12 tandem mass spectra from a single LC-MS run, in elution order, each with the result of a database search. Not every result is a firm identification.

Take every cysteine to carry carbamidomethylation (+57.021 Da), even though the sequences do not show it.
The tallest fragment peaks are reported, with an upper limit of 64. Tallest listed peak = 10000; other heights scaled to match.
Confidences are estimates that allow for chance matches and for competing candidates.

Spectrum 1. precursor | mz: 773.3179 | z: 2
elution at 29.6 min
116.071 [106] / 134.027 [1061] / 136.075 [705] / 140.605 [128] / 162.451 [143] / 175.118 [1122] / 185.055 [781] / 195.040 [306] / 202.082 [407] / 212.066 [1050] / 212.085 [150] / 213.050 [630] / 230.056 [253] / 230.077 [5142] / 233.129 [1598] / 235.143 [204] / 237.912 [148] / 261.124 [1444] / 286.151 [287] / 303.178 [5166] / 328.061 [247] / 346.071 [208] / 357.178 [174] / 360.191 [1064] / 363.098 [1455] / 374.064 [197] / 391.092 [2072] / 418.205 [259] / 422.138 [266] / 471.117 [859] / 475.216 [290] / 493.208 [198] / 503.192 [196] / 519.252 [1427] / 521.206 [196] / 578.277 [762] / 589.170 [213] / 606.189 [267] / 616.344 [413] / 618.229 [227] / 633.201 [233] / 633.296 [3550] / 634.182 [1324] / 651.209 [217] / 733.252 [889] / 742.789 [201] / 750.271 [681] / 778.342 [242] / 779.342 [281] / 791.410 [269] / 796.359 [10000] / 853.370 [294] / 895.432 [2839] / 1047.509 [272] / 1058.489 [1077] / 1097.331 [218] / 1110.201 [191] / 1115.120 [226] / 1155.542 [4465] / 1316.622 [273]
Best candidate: DN[Deamidated]CPYVYNTDQR (prob. 99%)
Theoretical neutral mass: 1544.6202 Da; Backbone bonds with an ion: 9 of 11
Annotated peaks: imm. Y 136.075, y1 175.118, b2-H2O 213.050, PY-CO internal 233.129, PY internal 261.124, y2-NH3 286.151, y2 303.178, PYV internal 360.191, a3 363.098, b3-NH3 374.064, b3 391.092, y3 418.205, b4-NH3 471.117, y4 519.252, y9++ 578.277, b5-H2O 633.201, y5 633.296, b5-NH3 634.182, b5 651.209, b6-NH3 733.252, b6 750.271, y6-H2O 778.342, y6 796.359, y7 895.432, y8 1058.489, y9 1155.542

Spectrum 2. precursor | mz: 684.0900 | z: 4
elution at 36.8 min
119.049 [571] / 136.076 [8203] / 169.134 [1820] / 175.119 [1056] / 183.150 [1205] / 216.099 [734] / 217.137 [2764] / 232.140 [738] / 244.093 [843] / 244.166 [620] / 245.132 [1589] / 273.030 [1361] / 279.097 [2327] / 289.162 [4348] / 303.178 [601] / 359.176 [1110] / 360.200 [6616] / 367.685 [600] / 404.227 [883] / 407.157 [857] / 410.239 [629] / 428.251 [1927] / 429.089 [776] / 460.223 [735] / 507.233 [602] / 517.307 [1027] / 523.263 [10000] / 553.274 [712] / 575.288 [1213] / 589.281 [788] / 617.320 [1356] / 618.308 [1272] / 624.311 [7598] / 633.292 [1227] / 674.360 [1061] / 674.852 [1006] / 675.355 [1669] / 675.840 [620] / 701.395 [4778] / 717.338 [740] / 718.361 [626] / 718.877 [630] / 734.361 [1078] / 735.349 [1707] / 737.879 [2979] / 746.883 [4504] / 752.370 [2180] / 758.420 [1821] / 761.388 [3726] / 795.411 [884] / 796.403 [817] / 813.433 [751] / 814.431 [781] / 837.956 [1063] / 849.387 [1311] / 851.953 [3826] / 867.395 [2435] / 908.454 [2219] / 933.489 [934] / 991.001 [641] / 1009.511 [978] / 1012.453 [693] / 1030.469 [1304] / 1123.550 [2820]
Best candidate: [Acetyl]-VLVHEGKQVMADSGPIYDQTYAGGR (prob. 90%)
Theoretical neutral mass: 2732.3228 Da; Backbone bonds with an ion: 10 of 24
Annotated peaks: imm. Y 136.076, y1 175.119, DQ-CO internal 216.099, y2 232.140, DQ internal 244.093, YD internal 279.097, y3 289.162, QVM internal 359.176, y4 360.200, y7-H2O++ 367.685, YDQ internal 407.157, y5 523.263, y6 624.311, b12++ 675.355, y7-H2O 734.361, y7-NH3 735.349, y7 752.370, y8-H2O 849.387, y8 867.395, y9-H2O 1012.453, y9 1030.469

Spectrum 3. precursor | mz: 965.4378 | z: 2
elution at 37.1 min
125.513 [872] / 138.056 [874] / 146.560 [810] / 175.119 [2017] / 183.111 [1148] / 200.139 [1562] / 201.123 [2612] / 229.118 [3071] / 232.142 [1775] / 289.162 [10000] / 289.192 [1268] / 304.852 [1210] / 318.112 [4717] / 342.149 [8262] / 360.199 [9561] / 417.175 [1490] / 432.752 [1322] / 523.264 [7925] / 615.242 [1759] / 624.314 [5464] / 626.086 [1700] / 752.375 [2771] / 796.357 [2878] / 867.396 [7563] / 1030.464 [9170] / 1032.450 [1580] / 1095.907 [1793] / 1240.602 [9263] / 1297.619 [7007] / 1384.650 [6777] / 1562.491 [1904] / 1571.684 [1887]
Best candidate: Q[Deamidated]VMADSGPIYDQTYAGGR (prob. 99%)
Theoretical neutral mass: 1928.8574 Da; Backbone bonds with an ion: 13 of 17
Annotated peaks: y1 175.119, a2 201.123, b2 229.118, y2 232.142, y3 289.162, MAD internal 318.112, b3-H2O 342.149, y4 360.199, y5 523.264, b6-H2O 615.242, y6 624.314, y7 752.375, y8 867.396, y9 1030.464, y11 1240.602, y12 1297.619, y13 1384.650

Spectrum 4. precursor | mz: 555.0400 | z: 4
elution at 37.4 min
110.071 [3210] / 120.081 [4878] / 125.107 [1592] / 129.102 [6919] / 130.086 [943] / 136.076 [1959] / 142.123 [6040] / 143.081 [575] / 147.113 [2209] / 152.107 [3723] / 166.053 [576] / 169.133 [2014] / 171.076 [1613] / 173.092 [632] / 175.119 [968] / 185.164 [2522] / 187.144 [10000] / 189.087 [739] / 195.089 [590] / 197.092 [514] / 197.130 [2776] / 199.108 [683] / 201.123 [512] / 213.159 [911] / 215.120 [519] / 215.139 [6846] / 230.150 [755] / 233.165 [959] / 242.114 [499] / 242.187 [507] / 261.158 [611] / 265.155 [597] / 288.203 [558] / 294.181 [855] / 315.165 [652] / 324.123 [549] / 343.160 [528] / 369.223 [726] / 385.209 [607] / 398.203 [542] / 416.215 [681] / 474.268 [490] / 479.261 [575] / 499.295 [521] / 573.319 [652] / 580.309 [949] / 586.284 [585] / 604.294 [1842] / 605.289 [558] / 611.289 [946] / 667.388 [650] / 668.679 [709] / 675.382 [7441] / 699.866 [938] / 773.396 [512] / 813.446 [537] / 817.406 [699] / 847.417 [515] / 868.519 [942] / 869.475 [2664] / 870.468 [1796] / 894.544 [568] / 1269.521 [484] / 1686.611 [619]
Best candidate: LTSTATKDPEGFVGHPVNAFK selected as M+1 (prob. 90%)
Theoretical neutral mass: 2215.1273 Da; Backbone bonds with an ion: 6 of 20
Annotated peaks: imm. H 110.071, imm. F 120.081, y1-H2O 129.102, y1-NH3 130.086, y1 147.113, TS-H2O internal 171.076, TA internal 173.092, a2 187.144, TS internal 189.087, GH internal 195.089, b2-H2O 197.130, b2 215.139, TK internal 230.150, y2 294.181, b4-H2O 385.209, ATKD internal 416.215, y4 479.261, y6 675.382, y13++ 699.866

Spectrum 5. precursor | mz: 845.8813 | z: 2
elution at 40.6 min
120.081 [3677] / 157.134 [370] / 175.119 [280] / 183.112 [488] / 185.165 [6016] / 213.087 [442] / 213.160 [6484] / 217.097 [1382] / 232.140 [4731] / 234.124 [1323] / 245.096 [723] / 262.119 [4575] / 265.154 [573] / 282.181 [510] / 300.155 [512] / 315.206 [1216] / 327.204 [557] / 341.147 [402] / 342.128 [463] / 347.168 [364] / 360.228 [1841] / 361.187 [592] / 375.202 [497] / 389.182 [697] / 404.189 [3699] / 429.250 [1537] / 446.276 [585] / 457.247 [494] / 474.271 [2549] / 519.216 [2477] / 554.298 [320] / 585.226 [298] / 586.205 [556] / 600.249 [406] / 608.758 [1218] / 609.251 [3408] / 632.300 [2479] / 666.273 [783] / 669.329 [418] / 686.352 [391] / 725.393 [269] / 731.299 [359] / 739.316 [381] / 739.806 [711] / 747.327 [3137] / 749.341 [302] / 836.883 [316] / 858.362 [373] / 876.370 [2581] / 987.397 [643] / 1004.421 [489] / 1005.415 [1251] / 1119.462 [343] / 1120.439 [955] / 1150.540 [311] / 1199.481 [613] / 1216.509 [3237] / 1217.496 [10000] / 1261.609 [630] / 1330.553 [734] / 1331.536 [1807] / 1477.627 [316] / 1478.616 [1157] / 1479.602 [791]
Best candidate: LVFNPDQ[Deamidated]EDLDGDGR (prob. 99%)
Theoretical neutral mass: 1689.7482 Da; Backbone bonds with an ion: 13 of 14
Annotated peaks: imm. F 120.081, y1 175.119, a2 185.165, PD internal 213.087, b2 213.160, y2 232.140, FN-CO internal 234.124, FN internal 262.119, PDQ[Deamidated] internal 342.128, y3 347.168, b3 360.228, VFN internal 361.187, y4 404.189, a4 446.276, b4-NH3 457.247, b4 474.271, y5 519.216, b5-NH3 554.298, y11-H2O++ 600.249, y11++ 609.251, y6 632.300, y12++ 666.273, b6-NH3 669.329, b6 686.352, y13-NH3++ 731.299, y13++ 739.806, y7 747.327, p-H2O++ 836.883, y8-H2O 858.362, y8 876.370, y9-H2O 987.397, y9 1005.415, y10 1120.439, y11-H2O 1199.481, y11 1217.496, y12 1331.536, y13 1478.616

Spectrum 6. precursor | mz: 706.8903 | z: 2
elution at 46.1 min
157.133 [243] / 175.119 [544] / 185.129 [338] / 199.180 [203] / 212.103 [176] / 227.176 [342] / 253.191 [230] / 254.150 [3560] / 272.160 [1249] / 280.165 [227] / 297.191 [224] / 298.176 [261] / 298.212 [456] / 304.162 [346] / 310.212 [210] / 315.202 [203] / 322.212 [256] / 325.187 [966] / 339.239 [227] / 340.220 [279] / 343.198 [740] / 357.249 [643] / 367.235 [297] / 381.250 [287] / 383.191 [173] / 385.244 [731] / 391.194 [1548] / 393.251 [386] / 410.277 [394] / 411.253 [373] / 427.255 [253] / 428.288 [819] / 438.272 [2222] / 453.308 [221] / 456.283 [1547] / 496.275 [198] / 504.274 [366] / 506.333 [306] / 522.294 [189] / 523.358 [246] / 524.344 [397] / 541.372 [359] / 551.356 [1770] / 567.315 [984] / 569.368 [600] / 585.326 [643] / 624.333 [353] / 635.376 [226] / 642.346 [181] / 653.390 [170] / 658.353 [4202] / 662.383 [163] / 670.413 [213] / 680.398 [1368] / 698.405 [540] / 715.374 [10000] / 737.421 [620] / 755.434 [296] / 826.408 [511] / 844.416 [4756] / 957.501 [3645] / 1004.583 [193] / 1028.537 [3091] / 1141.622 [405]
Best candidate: GTLLALEGPGLSQ[Deamidated]R (prob. 99%)
Theoretical neutral mass: 1411.7671 Da; Backbone bonds with an ion: 10 of 13
Annotated peaks: LA-CO internal 157.133, y1 175.119, LA internal 185.129, LL-CO internal 199.180, GPG internal 212.103, LL internal 227.176, b3-H2O 254.150, b3 272.160, LLA internal 298.212, y2 304.162, GPGL internal 325.187, a4 357.249, b4-H2O 367.235, b4 385.244, y3 391.194, LALE internal 427.255, a5 428.288, b5-H2O 438.272, b5 456.283, y4 504.274, a6 541.372, b6-H2O 551.356, b6 569.368, y6 658.353, a7 670.413, b7-H2O 680.398, b7 698.405, y7 715.374, b8-H2O 737.421, b8 755.434, y8-H2O 826.408, y8 844.416, y9 957.501, b11-H2O 1004.583, y10 1028.537, y11 1141.622

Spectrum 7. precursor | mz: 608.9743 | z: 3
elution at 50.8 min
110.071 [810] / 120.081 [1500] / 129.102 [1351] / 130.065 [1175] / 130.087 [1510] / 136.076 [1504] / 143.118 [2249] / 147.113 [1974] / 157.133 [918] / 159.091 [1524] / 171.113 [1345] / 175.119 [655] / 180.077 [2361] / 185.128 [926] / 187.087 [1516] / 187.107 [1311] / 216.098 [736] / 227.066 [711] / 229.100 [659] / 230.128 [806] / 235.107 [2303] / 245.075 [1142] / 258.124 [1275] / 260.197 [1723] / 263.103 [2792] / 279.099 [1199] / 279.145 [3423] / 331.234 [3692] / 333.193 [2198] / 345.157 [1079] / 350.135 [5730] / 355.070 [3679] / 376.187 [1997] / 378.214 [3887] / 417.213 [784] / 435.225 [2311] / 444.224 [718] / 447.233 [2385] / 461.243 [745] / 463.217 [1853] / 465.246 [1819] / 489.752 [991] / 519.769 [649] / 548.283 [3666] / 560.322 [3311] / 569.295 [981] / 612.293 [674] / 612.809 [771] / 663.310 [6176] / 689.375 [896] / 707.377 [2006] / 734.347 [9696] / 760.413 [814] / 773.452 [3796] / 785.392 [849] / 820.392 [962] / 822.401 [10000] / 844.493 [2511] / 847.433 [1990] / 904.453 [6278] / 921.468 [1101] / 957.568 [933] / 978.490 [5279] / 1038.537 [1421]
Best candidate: [Acetyl]-HVVSLEDVGLADSQWK (prob. 99%)
Theoretical neutral mass: 1823.9054 Da; Backbone bonds with an ion: 13 of 15
Annotated peaks: imm. H 110.071, y1-H2O 129.102, y1-NH3 130.087, GL-CO internal 143.118, y1 147.113, LA-CO internal 157.133, imm. W 159.091, GL internal 171.113, b1 180.077, LA internal 185.128, VS internal 187.107, SQ internal 216.098, ED-H2O internal 227.066, ED internal 245.075, b2 279.145, y2 333.193, b3 378.214, y3-NH3 444.224, b4-H2O 447.233, b4 465.246, b9++ 489.752, y4 548.283, b5-H2O 560.322, y5 663.310, b6 707.377, y6 734.347, b7 822.401, y7 847.433, y8 904.453, b8 921.468, b9 978.490

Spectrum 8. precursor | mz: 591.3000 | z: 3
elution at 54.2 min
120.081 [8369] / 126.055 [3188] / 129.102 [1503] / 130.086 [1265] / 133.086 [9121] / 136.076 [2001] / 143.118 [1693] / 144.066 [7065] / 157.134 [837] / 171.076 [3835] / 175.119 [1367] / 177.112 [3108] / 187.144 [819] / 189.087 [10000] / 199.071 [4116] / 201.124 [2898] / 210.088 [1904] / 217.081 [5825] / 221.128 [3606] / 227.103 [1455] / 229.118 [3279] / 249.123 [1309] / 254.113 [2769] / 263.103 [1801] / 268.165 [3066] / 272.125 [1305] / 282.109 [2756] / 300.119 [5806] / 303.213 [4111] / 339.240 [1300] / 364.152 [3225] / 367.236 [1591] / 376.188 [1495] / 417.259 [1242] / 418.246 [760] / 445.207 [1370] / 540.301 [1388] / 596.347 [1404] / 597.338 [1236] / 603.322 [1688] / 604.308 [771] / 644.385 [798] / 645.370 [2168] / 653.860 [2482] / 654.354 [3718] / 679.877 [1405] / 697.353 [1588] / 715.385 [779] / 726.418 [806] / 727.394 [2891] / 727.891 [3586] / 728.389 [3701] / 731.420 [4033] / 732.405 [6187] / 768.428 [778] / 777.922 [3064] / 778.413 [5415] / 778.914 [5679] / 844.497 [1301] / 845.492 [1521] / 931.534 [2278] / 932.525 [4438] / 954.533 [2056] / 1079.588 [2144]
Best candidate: DTTFDLFSISNIN[Deamidated]RK (prob. 90%); DTTFDLFSISN[Deamidated]INRK (prob. 10%)
The fragments leave the site open.
Theoretical neutral mass: 1770.8788 Da; Backbone bonds with an ion: 10 of 14
Annotated peaks (first sequence): imm. F 120.081, y1-H2O 129.102, y1-NH3 130.086, a2 189.087, b2-H2O 199.071, b2 217.081, b3-H2O 300.119, y2 303.213, TFD internal 364.152, FDL internal 376.188, y3 418.246, y9++ 540.301, y5 645.370, y11++ 654.354, y6-NH3 715.385, y12++ 727.891, y12++ isotope 728.389, y6 732.405, y13++ 778.413, y13++ isotope 778.914, y7 845.492, y8 932.525, y9 1079.588

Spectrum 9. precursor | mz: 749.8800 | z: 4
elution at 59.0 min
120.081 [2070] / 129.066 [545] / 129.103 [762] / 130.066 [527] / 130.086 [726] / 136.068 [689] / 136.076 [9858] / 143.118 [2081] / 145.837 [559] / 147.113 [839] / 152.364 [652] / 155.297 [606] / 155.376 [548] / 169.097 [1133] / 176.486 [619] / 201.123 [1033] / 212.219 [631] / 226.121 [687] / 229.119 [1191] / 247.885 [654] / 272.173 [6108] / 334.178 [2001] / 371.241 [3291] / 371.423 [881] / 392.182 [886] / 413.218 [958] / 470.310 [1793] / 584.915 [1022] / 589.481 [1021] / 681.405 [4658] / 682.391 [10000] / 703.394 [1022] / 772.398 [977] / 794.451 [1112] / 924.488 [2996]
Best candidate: AVYLGELPHDQDVVEYIMNQPN[Deamidated]VVPR (prob. 25%); AVYLGELPHDQDVVEYIMNQPNVVPR selected as M+1 (prob. 15%); AVYLGELPHDQDVVEYIMN[Deamidated]QPNVVPR (prob. 10%); AVYLGELPHDQDVVEYIMNQ[Deamidated]PNVVPR (prob. 5%)
Annotated peaks (first sequence): imm. Y 136.076, a2 143.118, VE-CO internal 201.123, QP internal 226.121, VE internal 229.119, y2 272.173, b3 334.178, y3 371.241, VEY internal 392.182, y4 470.310, y6 682.391, y8 924.488

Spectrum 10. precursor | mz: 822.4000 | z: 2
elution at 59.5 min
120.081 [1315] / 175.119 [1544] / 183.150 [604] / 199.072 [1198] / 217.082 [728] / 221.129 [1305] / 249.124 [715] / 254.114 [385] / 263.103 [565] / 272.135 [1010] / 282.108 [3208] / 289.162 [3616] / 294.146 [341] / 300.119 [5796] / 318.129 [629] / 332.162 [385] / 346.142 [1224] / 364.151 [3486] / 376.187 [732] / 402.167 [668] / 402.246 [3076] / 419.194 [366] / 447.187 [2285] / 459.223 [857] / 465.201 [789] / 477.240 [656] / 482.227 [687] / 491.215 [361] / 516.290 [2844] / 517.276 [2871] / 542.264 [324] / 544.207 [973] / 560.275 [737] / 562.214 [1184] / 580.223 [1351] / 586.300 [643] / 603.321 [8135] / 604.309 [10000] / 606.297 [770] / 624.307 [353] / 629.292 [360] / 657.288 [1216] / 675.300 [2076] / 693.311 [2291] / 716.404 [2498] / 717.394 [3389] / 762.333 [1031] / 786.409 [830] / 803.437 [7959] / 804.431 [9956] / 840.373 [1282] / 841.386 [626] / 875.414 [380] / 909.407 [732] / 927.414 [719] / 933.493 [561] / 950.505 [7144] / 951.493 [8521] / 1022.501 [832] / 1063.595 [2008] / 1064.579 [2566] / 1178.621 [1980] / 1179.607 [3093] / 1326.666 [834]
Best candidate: DTTFDLFSISN[Deamidated]INR (prob. 98%)
Theoretical neutral mass: 1642.7839 Da; Backbone bonds with an ion: 12 of 13
Annotated peaks: imm. F 120.081, y1 175.119, b2-H2O 199.072, b2 217.082, TF-CO internal 221.129, TF internal 249.124, FD internal 263.103, y2-NH3 272.135, y2 289.162, b3-H2O 300.119, b3 318.129, TFD-H2O internal 346.142, TFD internal 364.151, FDL internal 376.187, y3 402.246, b4-H2O 447.187, b4 465.201, y4 517.276, b5-H2O 562.214, b5 580.223, y5-H2O 586.300, y5 604.309, b6-H2O 675.300, b6 693.311, y6 717.394, y7-H2O 786.409, y7 804.431, b7 840.373, b8-H2O 909.407, b8 927.414, y8-H2O 933.493, y8 951.493, b9-H2O 1022.501, y9 1064.579, y10 1179.607, y11 1326.666

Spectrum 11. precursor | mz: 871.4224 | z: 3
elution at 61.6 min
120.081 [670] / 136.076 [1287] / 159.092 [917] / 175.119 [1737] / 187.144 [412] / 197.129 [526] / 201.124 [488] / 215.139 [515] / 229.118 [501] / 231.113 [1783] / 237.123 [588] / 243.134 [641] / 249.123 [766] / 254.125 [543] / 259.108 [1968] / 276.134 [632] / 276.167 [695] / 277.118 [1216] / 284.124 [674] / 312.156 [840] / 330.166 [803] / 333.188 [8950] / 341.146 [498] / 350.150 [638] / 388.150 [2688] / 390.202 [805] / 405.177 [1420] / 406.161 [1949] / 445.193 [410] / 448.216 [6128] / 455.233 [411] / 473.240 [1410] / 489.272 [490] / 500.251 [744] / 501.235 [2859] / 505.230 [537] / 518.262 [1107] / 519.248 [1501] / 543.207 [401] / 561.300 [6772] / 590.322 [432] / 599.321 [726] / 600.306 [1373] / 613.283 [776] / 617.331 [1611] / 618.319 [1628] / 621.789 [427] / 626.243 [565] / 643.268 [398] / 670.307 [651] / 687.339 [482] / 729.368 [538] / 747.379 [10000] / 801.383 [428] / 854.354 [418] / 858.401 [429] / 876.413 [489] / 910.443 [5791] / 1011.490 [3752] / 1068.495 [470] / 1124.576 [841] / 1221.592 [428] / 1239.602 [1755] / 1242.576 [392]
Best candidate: QFEIVSN[Deamidated]GPADTLDLTYWIDGTR (prob. 90%)
Theoretical neutral mass: 2611.2442 Da; Backbone bonds with an ion: 15 of 22
Annotated peaks: imm. F 120.081, imm. Y 136.076, imm. W 159.092, y1 175.119, TL-CO internal 187.144, TL-H2O internal 197.129, LD-CO internal 201.124, TL internal 215.139, LD internal 229.118, EI internal 243.134, FE-CO internal 249.123, b2-NH3 259.108, b2 276.134, y2 276.167, FE internal 277.118, PAD internal 284.124, DTL-H2O internal 312.156, DTL internal 330.166, y3 333.188, N[Deamidated]GPA internal 341.146, YW internal 350.150, b3-NH3 388.150, FEI internal 390.202, b3 405.177, DTLD internal 445.193, y4 448.216, FEIV internal 489.272, b4-H2O 500.251, b4-NH3 501.235, b4 518.262, y5 561.300, b5-H2O 599.321, b5-NH3 600.306, PADTLD internal 613.283, b5 617.331, b6-NH3 687.339, y6-H2O 729.368, y6 747.379, b7-H2O 801.383, b8-H2O 858.401, b8 876.413, y7 910.443, y8 1011.490, y9 1124.576, y10-H2O 1221.592, y10 1239.602

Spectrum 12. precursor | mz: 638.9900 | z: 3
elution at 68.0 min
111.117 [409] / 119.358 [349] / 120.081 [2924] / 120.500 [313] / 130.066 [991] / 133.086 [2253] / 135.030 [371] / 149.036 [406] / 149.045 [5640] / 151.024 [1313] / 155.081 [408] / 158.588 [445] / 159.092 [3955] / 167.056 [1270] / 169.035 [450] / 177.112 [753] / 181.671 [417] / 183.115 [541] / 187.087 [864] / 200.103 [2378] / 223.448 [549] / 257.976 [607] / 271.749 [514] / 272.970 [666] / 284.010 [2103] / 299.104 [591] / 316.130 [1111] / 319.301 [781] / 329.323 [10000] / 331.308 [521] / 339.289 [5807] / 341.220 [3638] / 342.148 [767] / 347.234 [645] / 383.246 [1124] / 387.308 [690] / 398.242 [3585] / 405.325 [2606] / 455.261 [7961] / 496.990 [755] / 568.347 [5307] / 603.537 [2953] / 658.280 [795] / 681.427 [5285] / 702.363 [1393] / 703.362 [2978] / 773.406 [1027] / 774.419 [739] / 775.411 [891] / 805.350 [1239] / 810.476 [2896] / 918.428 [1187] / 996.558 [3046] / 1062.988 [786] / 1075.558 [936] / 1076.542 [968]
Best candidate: VSNDNQFLWELIGGPPK selected as M+1 (prob. 80%)
Annotated peaks: imm. F 120.081, GP internal 155.081, imm. W 159.092, WE internal 316.130, y3 341.220, y4 398.242, y5 455.261, y6 568.347, b6 658.280, y7 681.427, b7 805.350, y8 810.476, b8 918.428, y9 996.558

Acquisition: organism=Homo sapiens. Protease: trypsin. Fragmented by HCD.